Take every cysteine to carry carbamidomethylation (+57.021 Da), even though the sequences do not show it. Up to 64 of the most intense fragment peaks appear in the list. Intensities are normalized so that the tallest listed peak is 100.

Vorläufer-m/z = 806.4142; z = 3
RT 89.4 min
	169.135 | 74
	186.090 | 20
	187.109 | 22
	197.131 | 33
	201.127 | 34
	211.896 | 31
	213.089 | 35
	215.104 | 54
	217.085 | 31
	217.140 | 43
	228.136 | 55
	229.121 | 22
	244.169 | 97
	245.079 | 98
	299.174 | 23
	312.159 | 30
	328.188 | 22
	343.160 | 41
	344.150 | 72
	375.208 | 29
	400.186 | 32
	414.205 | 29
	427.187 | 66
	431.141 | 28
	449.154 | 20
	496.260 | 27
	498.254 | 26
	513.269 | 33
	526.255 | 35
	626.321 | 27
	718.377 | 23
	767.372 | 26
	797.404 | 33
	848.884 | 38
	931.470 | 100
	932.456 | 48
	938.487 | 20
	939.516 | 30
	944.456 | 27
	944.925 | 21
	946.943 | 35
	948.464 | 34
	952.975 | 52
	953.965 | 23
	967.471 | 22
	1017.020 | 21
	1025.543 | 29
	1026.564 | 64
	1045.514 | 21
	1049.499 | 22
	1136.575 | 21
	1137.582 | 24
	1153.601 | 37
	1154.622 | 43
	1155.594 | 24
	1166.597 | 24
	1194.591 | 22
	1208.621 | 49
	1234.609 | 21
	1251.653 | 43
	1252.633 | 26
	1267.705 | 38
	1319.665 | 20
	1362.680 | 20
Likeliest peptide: VDINAPDVDVQGPDWHLK(+43.01)MPK
P(correct): 35%
Alternatives: -
Neutral mass: 2416.221 Da
Annotation: y2 at 244.169, y3 at 375.208, y10 at 1251.653, y10(2+) at 626.321, y13(2+) at 797.404, y16(2+) at 952.975, y18(2+) at 1045.514, b2 at 215.104, b3 at 328.188, b5 at 513.269, y10-17 at 1234.609, y11-17 at 1362.680, y16-17(2+) at 944.456, a2 at 187.109, int(INA) at 299.174, int(PDV) at 312.159, int(DIN) at 343.160, int(DVQG) at 400.186, int(PDVD) at 427.187, int(PDVDV) at 526.255

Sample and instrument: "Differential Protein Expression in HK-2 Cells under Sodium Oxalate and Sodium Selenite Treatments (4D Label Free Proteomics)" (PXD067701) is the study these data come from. Sample organism: Homo sapiens. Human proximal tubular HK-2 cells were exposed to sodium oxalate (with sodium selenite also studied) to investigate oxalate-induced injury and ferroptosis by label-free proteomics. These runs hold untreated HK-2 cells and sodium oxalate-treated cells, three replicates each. Experimental condition: strain: HK-2; material: cells; treatment: sodium oxalate. Digested with trypsin. Fragmentation: HCD; instrument: Q Exactive.